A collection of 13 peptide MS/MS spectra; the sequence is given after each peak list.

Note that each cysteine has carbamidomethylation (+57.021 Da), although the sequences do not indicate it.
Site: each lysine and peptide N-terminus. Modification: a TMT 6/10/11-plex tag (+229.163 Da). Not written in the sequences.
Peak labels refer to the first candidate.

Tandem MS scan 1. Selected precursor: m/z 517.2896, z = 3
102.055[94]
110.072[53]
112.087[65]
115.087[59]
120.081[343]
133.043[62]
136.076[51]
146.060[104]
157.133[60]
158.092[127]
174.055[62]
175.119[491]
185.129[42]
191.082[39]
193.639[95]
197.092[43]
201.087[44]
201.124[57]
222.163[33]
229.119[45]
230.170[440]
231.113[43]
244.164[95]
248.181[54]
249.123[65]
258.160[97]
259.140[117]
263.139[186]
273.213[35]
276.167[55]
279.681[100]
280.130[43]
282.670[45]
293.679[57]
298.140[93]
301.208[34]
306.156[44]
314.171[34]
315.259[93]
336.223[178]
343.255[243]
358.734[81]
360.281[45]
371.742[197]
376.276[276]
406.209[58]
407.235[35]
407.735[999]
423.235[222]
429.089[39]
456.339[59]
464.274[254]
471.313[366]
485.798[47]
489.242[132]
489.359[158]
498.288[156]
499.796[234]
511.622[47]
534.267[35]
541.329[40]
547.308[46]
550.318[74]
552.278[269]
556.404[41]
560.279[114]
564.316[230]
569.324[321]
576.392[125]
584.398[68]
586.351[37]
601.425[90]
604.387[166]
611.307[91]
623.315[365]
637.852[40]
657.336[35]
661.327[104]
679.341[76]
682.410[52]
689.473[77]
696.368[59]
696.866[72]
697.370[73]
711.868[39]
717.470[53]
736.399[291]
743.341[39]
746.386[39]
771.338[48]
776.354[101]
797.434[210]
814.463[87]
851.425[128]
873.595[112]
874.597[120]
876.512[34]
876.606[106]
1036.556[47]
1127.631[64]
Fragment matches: 102.06 imm(E) | 112.09 imm(R-NH3) | 120.08 imm(F) | 157.13 internal AL-CO | 158.09 y1-NH3 | 175.12 y1 | 185.13 internal AL | 193.64 b1++ | 201.09 internal EA | 201.12 internal LD-CO | 229.12 internal LD | 230.17 intact tag | 231.11 internal FT-H2O | 249.12 internal FT | 258.16 b2++ | 259.14 y2-NH3 | 276.17 y2 | 293.68 b3++ | 314.17 internal EAL | 406.21 y3-NH3 | 407.74 b5++ | 423.24 y3 | 464.27 b6++ | 498.29 b2-NH3 | 499.80 b7++ | 534.27 y4-H2O | 552.28 y4 | 564.32 b8++ | 569.32 b3-NH3 | 586.35 b3 | 623.32 y5 | 637.85 b9++ | 682.41 b4-NH3 | 736.40 y6 | 797.43 b5-NH3 | 814.46 b5 | 851.43 y7 | 1127.63 b8
Possible peptides:
* REALDLAEFTR (prob. 99%)
Elemental formula: C65[13C]4H113N18[15N]O21
Stretches of unproven order: none

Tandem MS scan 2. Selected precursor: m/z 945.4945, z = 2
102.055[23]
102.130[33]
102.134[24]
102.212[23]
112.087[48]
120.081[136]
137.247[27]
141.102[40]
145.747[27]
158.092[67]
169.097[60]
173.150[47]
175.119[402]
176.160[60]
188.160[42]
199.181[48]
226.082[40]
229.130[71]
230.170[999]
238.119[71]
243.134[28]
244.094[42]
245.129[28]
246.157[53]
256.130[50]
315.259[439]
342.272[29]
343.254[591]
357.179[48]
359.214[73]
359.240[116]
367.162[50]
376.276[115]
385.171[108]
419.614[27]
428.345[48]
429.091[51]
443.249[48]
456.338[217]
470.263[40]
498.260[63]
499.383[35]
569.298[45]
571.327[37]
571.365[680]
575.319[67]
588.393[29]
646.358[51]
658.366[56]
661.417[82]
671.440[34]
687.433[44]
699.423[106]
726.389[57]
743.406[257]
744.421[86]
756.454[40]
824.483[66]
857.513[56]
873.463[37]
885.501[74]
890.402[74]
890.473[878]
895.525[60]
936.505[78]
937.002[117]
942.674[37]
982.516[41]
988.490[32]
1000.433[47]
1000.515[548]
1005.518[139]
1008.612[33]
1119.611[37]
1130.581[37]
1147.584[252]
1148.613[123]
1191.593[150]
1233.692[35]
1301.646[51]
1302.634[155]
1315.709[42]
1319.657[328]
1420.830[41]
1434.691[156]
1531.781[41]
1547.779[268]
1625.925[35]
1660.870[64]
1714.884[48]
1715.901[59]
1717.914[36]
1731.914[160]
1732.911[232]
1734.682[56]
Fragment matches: 102.06 imm(E) | 112.09 imm(R-NH3) | 120.08 imm(F) | 141.10 internal PA-CO | 158.09 y1-NH3 | 169.10 internal PA | 175.12 y1 | 229.13 y2-NH3 | 230.17 intact tag | 238.12 internal PAS-H2O | 243.13 internal EL | 244.09 internal DQ | 245.13 internal FP | 246.16 y2 | 256.13 internal PAS | 315.26 a1 | 343.25 b1 | 357.18 internal LDQ | 359.24 y3 | 385.17 internal PASE | 428.35 a2 | 456.34 b2 | 571.37 b3 | 575.32 y5 | 646.36 y6 | 699.42 b4 | 743.41 y7 | 756.45 b5 | 890.47 y8 | 1000.52 b7 | 1147.58 b8
Possible peptides:
* ILDQGEDFPASELAR (prob. 99%)
Elemental formula: C80[13C]4H133N20[15N]O28
From protein: Endoplasmic reticulum resident protein 29 (Erp29, P52555)
Taxon: Rattus norvegicus
Stretches of unproven order: E6-D7, S11-E12

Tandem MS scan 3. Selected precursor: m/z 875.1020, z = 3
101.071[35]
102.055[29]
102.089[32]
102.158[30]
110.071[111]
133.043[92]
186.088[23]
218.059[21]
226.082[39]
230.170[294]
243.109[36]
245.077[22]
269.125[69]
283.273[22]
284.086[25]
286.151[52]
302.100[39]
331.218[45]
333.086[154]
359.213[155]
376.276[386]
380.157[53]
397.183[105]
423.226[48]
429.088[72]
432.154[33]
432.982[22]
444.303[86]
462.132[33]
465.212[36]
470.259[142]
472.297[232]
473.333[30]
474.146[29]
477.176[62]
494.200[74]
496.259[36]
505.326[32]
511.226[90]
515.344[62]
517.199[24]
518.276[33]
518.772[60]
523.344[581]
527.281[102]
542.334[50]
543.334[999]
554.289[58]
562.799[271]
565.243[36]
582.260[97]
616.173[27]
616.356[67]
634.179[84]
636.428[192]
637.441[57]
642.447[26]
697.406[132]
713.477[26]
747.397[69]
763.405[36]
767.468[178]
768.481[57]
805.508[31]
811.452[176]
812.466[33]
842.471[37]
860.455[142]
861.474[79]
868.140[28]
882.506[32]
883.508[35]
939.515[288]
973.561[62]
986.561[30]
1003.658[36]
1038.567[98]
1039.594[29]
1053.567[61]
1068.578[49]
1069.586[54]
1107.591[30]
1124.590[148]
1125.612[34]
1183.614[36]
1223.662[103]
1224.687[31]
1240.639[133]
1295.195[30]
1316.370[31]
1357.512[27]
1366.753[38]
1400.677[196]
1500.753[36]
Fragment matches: 101.07 imm(Q) | 102.06 imm(E) | 133.04 imm(C(cam)) | 186.09 internal NA | 218.06 internal CG | 230.17 intact tag | 243.11 internal NQ | 245.08 internal DE | 269.13 internal PGN | 284.09 internal GDE-H2O | 302.10 internal GDE | 331.22 a1 | 333.09 internal CGD | 359.21 b1 | 376.28 y1 | 397.18 internal PGNQ | 432.15 internal VCGD | 444.30 a2 | 462.13 internal CGDE | 470.26 y6++ | 472.30 b2 | 511.23 internal PGNQN | 515.34 a3 | 523.34 y2 | 543.33 b3 | 582.26 internal PGNQNA | 636.43 y3 | 697.41 b5 | 767.47 y4 | 811.45 b6 | 939.52 b7 | 1124.59 b9 | 1223.66 b10
Possible peptides:
* EIAPGNQNAVCGDEGDMIFK (prob. 99%)
Elemental formula: C106[13C]8H181N27[15N]2O37S2
From protein: Synaptotagmin-like protein 4 (Sytl4, Q8VHQ7)
Taxon: Rattus norvegicus
Stretches of unproven order: P4-G5, N8-A9, C11-E14, G15-D16

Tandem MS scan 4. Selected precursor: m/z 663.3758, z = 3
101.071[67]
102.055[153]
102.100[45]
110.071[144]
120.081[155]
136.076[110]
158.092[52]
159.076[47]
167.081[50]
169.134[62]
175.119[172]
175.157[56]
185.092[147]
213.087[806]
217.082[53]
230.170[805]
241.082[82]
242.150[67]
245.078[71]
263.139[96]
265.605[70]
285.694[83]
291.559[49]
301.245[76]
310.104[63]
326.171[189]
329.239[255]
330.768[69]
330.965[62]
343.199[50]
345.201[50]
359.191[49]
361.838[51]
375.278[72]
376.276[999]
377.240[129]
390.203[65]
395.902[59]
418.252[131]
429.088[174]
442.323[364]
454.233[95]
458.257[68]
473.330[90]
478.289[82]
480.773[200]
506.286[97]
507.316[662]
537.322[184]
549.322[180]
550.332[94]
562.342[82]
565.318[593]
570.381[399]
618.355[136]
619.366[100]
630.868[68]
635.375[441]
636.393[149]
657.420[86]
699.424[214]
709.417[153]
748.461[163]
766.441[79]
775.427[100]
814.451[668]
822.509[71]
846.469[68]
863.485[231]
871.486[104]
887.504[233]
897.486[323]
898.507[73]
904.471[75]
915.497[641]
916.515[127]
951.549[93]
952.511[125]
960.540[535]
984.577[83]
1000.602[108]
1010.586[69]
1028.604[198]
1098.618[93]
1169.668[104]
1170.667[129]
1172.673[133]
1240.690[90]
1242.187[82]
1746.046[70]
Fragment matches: 101.07 imm(Q) | 102.06 imm(E) | 185.09 internal PD-CO | 213.09 internal PD | 217.08 internal DT | 230.17 intact tag | 242.15 internal LQ | 245.08 internal ED | 301.25 a1 | 326.17 internal LPD | 329.24 b1 | 376.28 y1 | 442.32 b2 | 454.23 internal PDLQ | 480.77 y6++ | 507.32 y2 | 570.38 b3 | 635.38 y3 | 699.42 b4 | 748.46 y4 | 814.45 b5 | 863.49 y5 | 887.50 a6 | 897.49 b6-H2O | 915.50 b6 | 960.54 y6
Possible peptides:
* VLQEDTLPDLQMK (prob. 99%)
Elemental formula: C82[13C]8H152N18[15N]2O27S
From protein: Basigin (Bsg, P26453)
Taxon: Rattus norvegicus
Stretches of unproven order: none

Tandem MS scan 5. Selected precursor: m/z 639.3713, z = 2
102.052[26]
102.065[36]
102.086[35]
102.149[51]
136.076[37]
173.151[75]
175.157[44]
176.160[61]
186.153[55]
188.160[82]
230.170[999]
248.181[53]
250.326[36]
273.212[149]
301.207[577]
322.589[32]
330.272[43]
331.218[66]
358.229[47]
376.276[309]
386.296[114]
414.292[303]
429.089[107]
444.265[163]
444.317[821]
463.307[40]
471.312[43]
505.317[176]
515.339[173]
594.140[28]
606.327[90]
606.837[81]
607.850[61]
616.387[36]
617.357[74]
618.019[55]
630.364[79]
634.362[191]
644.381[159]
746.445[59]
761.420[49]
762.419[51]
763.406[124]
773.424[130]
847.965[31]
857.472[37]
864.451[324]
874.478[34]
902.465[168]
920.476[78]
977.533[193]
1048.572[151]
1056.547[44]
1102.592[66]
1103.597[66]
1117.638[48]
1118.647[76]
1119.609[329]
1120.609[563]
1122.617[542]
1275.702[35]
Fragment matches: 230.17 intact tag | 273.21 a1 | 301.21 b1 | 376.28 y1 | 386.30 a2 | 414.29 b2 | 505.32 y2 | 515.34 b3 | 616.39 a4 | 630.36 precursor-H2O++ | 634.36 y3 | 644.38 b4 | 763.41 y4 | 773.42 b5 | 864.45 y5 | 874.48 a6 | 902.47 b6 | 977.53 y6
Possible peptides:
* AITEEEK (prob. 99%)
Elemental formula: C50[13C]8H98N10[15N]2O19
Stretches of unproven order: none

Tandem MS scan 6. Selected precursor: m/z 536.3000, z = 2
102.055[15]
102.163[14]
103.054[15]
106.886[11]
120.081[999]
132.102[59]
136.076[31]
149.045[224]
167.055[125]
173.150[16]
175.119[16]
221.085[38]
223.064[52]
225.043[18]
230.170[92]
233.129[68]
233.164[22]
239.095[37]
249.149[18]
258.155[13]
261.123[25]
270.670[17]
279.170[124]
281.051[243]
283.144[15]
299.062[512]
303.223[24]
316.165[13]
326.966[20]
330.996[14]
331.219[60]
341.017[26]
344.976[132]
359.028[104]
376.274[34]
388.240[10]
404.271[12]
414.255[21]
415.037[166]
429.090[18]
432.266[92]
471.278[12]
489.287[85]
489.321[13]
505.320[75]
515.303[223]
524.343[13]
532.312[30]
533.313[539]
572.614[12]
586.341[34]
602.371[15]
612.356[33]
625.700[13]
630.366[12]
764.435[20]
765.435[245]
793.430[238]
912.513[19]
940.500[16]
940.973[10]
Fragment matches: 120.08 imm(F) | 132.10 y1 | 136.08 imm(Y) | 230.17 intact tag | 233.13 internal PY-CO | 261.12 internal PY | 279.17 y2 | 303.22 a1 | 331.22 b1 | 404.27 a2 | 414.26 b2-H2O | 432.27 b2 | 505.32 a3 | 515.30 b3-H2O | 533.31 b3 | 602.37 a4 | 612.36 b4-H2O | 630.37 b4 | 765.44 a5 | 793.43 b5 | 940.50 b6
Possible peptides:
* TTTPYFL (prob. 99%)
Elemental formula: C49[13C]4H79N8[15N]O14
From protein: Serine/threonine-protein phosphatase 6 catalytic subunit (Ppp6c, Q64620)
Taxon: Rattus norvegicus
Stretches of unproven order: none

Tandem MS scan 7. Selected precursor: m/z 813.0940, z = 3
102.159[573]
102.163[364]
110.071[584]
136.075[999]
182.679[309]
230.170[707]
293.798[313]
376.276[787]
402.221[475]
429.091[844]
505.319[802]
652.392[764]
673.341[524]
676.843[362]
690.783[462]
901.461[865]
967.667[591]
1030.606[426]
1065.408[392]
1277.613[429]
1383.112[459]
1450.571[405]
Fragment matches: 110.07 imm(H) | 136.08 imm(Y) | 230.17 intact tag | 376.28 y1 | 402.22 b2 | 505.32 y2 | 652.39 y3 | 673.34 b5 | 901.46 b7 | 1030.61 y6
Possible peptides:
* GDSPSIDYTELLQHFEK (prob. 90%)
Elemental formula: C104[13C]8H171N23[15N]2O35
From protein: Protein VAC14 homolog (Vac14, Q80W92)
Taxon: Rattus norvegicus
Stretches of unproven order: G1-D2, S3-S5, I6-D7, Y8-L11, L12-H14

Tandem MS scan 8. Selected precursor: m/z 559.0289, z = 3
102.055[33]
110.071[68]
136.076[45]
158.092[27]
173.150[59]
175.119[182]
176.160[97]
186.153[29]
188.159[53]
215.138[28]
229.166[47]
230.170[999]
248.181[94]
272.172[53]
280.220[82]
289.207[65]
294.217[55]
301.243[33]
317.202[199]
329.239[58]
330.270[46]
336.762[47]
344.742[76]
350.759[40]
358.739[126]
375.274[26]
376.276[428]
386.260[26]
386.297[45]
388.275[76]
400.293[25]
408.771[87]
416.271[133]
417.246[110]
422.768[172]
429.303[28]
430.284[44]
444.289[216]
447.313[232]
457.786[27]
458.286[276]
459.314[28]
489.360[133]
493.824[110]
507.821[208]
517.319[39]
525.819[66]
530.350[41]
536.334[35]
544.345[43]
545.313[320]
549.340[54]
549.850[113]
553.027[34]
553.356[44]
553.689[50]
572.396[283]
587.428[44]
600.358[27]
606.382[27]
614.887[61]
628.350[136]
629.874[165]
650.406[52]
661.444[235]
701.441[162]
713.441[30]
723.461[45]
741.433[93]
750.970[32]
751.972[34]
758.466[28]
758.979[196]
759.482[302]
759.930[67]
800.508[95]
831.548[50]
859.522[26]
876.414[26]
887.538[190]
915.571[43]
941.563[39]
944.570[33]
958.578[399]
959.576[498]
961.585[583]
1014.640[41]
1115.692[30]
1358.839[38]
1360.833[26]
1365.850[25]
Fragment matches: 102.06 imm(E) | 230.17 intact tag | 294.22 b1++ | 358.74 b2++ | 376.28 y1 | 422.77 b3++ | 429.30 y2-H2O | 430.28 y2-NH3 | 447.31 y2 | 458.29 b4++ | 507.82 b5++ | 549.34 b6-H2O++ | 553.03 precursor-H2O+++ | 553.36 precursor-NH3+++ | 553.69 precursor-NH3+++ isotope | 587.43 b1 | 614.89 b7++ | 650.41 b8++ | 661.44 y4 | 831.55 y6 | 915.57 b4 | 1014.64 b5 | 1115.69 b6
Possible peptides:
* KEQAVTLAK (prob. 99%)
Elemental formula: C67[13C]12H138N15[15N]3O20
Stretches of unproven order: none

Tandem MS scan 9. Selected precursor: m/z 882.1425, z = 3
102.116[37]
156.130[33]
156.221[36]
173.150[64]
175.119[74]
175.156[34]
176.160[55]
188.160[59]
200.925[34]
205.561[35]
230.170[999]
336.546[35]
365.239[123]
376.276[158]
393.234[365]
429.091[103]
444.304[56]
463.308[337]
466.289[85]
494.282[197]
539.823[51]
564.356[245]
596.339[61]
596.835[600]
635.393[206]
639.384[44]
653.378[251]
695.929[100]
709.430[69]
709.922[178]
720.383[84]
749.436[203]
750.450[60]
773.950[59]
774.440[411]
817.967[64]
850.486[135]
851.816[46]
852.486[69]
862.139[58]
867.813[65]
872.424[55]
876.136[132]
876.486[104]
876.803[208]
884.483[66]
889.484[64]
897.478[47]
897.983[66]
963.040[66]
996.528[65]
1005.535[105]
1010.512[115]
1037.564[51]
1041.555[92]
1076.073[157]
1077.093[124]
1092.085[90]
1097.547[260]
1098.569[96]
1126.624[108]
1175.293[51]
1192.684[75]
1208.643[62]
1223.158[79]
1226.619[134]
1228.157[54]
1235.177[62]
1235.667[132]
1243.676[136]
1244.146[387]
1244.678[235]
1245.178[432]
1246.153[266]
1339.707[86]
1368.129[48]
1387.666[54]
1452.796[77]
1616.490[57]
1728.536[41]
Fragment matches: 230.17 intact tag | 365.24 a1 | 376.28 y1 | 393.23 b1 | 463.31 y2 | 466.29 a2 | 494.28 b2 | 564.36 y3 | 596.84 b6++ | 635.39 y4 | 653.38 b7++ | 709.92 b8++ | 720.38 b4 | 749.44 y5 | 774.44 b9++ | 850.49 y6 | 876.14 precursor-H2O+++ | 1010.51 y7 | 1076.07 y15++ | 1097.55 y8
Possible peptides:
* YTPEKDILESCTNATSK (prob. 99%)
Elemental formula: C106[13C]12H193N24[15N]3O38S
Stretches of unproven order: P3-E4, K5-D6

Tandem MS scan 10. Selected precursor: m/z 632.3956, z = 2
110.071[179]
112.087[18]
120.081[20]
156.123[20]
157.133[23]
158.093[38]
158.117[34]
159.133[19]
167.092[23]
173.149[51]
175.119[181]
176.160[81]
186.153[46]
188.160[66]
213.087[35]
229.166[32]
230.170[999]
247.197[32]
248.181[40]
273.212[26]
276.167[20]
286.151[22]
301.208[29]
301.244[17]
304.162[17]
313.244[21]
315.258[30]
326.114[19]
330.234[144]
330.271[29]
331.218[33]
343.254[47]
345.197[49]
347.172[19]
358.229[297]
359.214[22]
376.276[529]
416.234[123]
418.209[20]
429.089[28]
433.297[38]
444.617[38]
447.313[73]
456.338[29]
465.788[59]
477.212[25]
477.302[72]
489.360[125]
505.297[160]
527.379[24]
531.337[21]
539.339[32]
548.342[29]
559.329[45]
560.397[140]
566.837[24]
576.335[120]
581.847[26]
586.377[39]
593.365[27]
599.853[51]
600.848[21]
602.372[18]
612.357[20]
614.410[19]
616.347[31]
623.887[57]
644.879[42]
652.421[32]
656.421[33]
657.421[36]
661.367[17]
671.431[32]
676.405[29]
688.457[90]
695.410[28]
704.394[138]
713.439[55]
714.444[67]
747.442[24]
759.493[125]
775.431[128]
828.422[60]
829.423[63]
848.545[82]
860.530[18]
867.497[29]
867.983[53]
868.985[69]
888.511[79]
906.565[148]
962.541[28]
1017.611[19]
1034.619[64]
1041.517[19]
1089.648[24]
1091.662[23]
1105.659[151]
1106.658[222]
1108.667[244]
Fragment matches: 120.08 imm(F) | 230.17 intact tag | 330.23 a1 | 347.17 internal FAQ | 358.23 b1 | 376.28 y1 | 418.21 internal FAQA | 477.30 a2 | 489.36 y2 | 505.30 b2 | 548.34 a3 | 560.40 y3 | 576.34 b3 | 623.89 precursor-NH3++ | 671.43 y4-NH3 | 688.46 y4 | 704.39 b4 | 759.49 y5 | 775.43 b5 | 888.51 b6 | 906.57 y6
Possible peptides:
* QFAQALK (prob. 99%)
Elemental formula: C53[13C]8H100N12[15N]2O14
From protein: 6-phosphofructo-2-kinase/fructose-2,6-bisphosphatase 2 (Pfkfb2, Q9JJH5)
Taxon: Rattus norvegicus
Stretches of unproven order: none

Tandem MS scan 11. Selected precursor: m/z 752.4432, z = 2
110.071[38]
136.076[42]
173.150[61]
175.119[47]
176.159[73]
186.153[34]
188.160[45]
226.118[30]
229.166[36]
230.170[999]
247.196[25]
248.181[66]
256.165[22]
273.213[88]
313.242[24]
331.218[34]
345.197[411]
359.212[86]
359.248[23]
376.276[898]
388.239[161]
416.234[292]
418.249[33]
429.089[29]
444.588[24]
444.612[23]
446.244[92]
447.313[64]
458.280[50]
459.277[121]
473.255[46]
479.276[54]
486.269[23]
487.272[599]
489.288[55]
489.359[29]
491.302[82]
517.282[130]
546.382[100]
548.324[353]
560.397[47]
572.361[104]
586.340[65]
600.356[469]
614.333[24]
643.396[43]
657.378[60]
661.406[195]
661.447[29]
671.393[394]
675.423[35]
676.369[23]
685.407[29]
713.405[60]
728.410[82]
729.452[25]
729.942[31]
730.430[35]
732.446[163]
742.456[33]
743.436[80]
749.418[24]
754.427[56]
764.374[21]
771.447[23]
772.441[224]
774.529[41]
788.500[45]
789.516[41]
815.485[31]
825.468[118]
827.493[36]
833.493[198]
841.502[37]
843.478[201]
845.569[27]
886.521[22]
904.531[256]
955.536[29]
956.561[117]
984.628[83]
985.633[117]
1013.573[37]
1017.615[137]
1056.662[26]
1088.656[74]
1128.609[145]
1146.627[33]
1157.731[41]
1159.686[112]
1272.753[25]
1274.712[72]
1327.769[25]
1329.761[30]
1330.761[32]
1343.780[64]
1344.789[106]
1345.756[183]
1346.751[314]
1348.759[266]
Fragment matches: 230.17 intact tag | 256.17 internal AAL | 345.20 b1 | 359.25 y1-NH3 | 376.28 y1 | 388.24 a2 | 416.23 b2 | 459.28 a3 | 487.27 b3 | 491.30 y2 | 548.32 y3 | 572.36 a4 | 600.36 b4 | 643.40 y4-H2O | 661.41 y4 | 671.39 b5 | 732.45 y5 | 743.44 precursor-H2O++ | 754.43 b6-H2O | 772.44 b6 | 815.49 y6-H2O | 825.47 b7-H2O | 833.49 y6 | 843.48 b7 | 886.52 y7-H2O | 904.53 y7 | 956.56 b8 | 1017.62 y8 | 1088.66 y9 | 1128.61 b10 | 1159.69 y10
Possible peptides:
* DAALATALGDK (prob. 99%)
Elemental formula: C60[13C]8H116N14[15N]2O21
Stretches of unproven order: none

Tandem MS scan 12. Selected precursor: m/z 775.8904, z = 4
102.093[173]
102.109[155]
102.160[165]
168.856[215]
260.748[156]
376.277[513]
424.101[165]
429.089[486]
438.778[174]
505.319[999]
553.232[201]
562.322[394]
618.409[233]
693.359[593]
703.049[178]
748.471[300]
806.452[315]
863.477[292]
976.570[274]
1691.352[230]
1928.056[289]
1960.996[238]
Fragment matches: 376.28 y1 | 505.32 y2 | 562.32 b3 | 618.41 y3 | 693.36 b4 | 806.45 b5 | 863.48 b6 | 976.57 b7
Possible peptides:
* NFAMIGLGCGEGGEVVVTDMDTIEK (prob. 90%)
Elemental formula: C127[13C]8H220N30[15N]2O44S3
From protein: Ubiquitin-like modifier-activating enzyme 1 (Uba1, Q5U300)
Taxon: Rattus norvegicus
Stretches of unproven order: N1-A3, G8-T22

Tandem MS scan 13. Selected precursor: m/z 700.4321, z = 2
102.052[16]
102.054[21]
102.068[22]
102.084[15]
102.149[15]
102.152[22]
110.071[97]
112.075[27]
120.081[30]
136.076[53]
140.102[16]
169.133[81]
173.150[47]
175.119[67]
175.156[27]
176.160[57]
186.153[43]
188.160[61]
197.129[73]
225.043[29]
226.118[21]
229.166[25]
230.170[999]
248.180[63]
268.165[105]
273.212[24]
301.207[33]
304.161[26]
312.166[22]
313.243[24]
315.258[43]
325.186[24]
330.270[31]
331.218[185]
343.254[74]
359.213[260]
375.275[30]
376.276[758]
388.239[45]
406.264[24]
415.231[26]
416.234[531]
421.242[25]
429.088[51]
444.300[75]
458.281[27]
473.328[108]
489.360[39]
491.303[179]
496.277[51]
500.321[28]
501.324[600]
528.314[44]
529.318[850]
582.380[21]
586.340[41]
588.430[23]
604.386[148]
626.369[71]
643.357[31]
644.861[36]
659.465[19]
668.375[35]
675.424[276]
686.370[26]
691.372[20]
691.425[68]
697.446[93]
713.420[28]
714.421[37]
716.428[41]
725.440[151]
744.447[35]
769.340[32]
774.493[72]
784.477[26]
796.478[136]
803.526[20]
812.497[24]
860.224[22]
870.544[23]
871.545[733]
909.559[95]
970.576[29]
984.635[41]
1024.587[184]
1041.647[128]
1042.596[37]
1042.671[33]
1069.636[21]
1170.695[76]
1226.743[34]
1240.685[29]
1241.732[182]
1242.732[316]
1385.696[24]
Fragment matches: 102.05 imm(E) | 169.13 internal PV-CO | 197.13 internal PV | 230.17 intact tag | 268.17 internal GLP | 331.22 a1 | 359.21 b1 | 376.28 y1 | 388.24 a2 | 416.23 b2 | 491.30 y2 | 496.28 internal PVALD | 501.32 a3 | 529.32 b3 | 604.39 y3 | 626.37 b4 | 675.42 y4 | 691.43 precursor-H2O++ | 697.45 a5 | 725.44 b5 | 774.49 y5 | 796.48 b6 | 871.55 y6 | 909.56 b7 | 984.64 y7 | 1024.59 b8 | 1041.65 y8
Possible peptides:
* EGLPVALDK (prob. 99%)
Elemental formula: C58[13C]8H112N12[15N]2O18
Stretches of unproven order: none

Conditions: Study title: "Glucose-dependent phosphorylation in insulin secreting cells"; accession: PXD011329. The sample analysed here came from Rattus norvegicus. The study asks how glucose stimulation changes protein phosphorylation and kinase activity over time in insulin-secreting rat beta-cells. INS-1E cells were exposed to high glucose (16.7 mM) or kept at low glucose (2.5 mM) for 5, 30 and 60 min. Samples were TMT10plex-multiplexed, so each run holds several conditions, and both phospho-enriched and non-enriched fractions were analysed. The peptides result from digestion with trypsin. Which instrument? LTQ Orbitrap Elite.